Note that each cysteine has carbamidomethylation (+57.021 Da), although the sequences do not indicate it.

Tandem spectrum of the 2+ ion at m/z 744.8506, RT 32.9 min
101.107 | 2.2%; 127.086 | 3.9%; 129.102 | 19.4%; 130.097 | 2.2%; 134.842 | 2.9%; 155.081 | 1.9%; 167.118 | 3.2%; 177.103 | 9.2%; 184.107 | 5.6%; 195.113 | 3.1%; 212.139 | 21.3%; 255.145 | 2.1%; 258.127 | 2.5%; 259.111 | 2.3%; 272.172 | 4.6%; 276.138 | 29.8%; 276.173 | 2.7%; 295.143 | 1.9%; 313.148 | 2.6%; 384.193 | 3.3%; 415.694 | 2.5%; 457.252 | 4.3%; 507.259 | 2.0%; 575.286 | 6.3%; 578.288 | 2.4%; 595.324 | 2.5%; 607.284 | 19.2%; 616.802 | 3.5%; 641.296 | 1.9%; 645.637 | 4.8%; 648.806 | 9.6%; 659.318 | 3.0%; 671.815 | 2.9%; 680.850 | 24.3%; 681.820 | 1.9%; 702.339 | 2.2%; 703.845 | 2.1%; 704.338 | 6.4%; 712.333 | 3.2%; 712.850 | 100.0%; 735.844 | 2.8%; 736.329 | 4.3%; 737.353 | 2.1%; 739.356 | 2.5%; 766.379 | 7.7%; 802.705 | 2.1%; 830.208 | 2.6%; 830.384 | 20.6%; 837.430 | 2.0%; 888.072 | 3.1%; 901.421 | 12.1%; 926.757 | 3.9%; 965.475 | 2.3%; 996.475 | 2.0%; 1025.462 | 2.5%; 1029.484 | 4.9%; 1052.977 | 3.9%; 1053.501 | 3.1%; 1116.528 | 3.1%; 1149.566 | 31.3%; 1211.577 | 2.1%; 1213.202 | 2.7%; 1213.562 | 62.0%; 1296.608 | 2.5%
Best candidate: KM(ox)PSQAPM(ox)EGQPR
Estimated probability: 99%
PTMs: oxidation on M2 and oxidation on M8
Calculated monoisotopic mass: 1487.6861 Da
Residues the ladder does not order: K1-M2, P3-S4, P7-E9, G10-Q11, P12-R13
Peak identities: {"a1": 101.107, "b2-CH4SO": 212.139, "y2-NH3": 255.145, "b2-H2O": 258.127, "b2-NH3": 259.111, "y2": 272.172, "b2": 276.138, "internal PSQ": 313.148, "y7²⁺": 415.694, "y4": 457.252, "y11-CH4SO²⁺": 575.286, "b6-CH4SO": 595.324, "y11²⁺": 607.284, "b6": 659.318, "precursor-CH4SO²⁺": 712.850, "precursor-H2O²⁺": 735.844, "precursor-NH3²⁺": 736.329, "y7-CH4SO": 766.379, "y7": 830.384, "y8": 901.421, "y9-CH4SO": 965.475, "y9": 1029.484, "y11-CH4SO": 1149.566, "y11": 1213.562, "y12-CH4SO": 1296.608}

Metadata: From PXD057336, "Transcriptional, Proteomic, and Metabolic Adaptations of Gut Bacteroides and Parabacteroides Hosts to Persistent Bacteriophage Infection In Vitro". Protease: trypsin. Instrument: Orbitrap Exploris 480 (fragmentation by HCD).